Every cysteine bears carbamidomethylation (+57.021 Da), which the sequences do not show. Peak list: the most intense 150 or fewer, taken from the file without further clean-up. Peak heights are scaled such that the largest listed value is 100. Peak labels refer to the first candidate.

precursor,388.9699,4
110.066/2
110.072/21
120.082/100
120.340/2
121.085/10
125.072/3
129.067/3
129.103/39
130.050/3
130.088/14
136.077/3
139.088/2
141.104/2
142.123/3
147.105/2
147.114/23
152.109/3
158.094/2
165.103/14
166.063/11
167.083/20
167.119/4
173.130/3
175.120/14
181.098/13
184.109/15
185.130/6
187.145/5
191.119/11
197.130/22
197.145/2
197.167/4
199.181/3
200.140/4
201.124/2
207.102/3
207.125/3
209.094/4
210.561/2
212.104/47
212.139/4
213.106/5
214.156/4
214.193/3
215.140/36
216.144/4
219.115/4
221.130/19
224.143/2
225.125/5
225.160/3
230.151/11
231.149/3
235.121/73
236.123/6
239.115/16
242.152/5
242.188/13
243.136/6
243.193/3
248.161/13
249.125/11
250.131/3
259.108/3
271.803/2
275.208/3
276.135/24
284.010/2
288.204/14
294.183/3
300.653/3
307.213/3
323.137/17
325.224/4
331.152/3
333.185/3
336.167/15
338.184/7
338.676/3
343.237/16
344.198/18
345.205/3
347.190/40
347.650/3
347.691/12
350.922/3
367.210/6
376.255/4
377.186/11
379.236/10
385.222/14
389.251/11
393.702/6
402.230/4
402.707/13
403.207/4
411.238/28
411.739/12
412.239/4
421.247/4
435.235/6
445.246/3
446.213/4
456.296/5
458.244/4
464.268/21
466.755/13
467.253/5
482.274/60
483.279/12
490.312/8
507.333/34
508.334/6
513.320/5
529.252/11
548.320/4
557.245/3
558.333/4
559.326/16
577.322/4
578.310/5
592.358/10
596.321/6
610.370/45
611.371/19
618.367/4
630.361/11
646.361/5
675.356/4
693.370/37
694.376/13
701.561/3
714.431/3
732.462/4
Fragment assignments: y1 at 147.114, y2 at 248.161, y3 at 385.222, y4 at 482.274, y5 at 596.321, y6 at 693.370, y6++ at 347.190, b2 at 242.188, b3 at 343.237, b4 at 490.312, b5 at 618.367, y1-H2O at 129.103, y1-NH3 at 130.088, y2-H2O at 230.151, y3-H2O at 367.210, y3-H2O++ at 184.109, y4-H2O at 464.268, y5-H2O at 578.310, y6-H2O at 675.356, y6-H2O++ at 338.184, y6-NH3++ at 338.676, y7-H2O++ at 402.707, b2-NH3 at 225.160, b3-H2O at 325.224, b6-NH3 at 714.431, a2 at 214.193, int PHT at 336.167, int TFQ at 377.186, Imm-H at 110.072, Imm-F at 120.082, Imm-F isotope at 121.085, b2 isotope at 243.193, y6++ isotope at 347.691, y7-H2O++ isotope at 403.207, y4 isotope at 483.279, y6 isotope at 694.376
Top candidate: KLTFQLEPNPHTK
ID confidence: high, 99%
Error: +6.1 ppm
Share of listed intensity explained: 41%
Bonds covered: 10 of 12
Protein's organism: Homo sapiens

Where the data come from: The sample analysed here came from Homo sapiens. Fragmentation method: HCD.